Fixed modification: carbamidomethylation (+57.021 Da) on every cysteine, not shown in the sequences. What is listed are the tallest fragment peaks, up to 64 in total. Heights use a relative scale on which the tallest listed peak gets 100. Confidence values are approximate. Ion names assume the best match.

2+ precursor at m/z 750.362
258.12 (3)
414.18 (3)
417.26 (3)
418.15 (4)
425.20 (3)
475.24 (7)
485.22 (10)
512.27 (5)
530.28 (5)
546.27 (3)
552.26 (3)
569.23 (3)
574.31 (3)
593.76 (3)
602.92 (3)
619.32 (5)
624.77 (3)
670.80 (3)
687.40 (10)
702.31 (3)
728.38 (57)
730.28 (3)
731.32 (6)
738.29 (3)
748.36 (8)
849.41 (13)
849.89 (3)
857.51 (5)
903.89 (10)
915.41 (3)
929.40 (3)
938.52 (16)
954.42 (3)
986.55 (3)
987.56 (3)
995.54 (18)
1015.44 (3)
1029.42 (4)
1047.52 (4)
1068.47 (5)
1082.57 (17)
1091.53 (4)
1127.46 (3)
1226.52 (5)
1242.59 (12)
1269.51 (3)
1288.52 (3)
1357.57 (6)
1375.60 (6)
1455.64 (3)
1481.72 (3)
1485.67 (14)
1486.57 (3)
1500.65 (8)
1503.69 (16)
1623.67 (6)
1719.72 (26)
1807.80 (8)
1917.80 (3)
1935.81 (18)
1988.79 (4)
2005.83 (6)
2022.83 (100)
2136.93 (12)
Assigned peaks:
475.24,y4
485.22,int. PGVCA
728.38,y7
938.52,y9
995.54,y10
1082.57,y11
1242.59,y12
Peptide candidates:
* AWCSGPIPGVCAPK	fairly high
PTMs: only the fixed ones
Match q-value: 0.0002
Organism: Mus musculus

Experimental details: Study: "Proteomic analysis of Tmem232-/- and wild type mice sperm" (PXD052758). The sample was obtained from Mus musculus. Sample conditions: material: sperm from caudal epididymis; time: 8 weeks old; multiplexed genotypes: Tmem232 knockout and wild type. Enzyme used for proteolysis: trypsin. Mass spectrometer used: timsTOF Pro. Where isotope peaks gave a fragment's charge, it was converted to its singly charged m/z.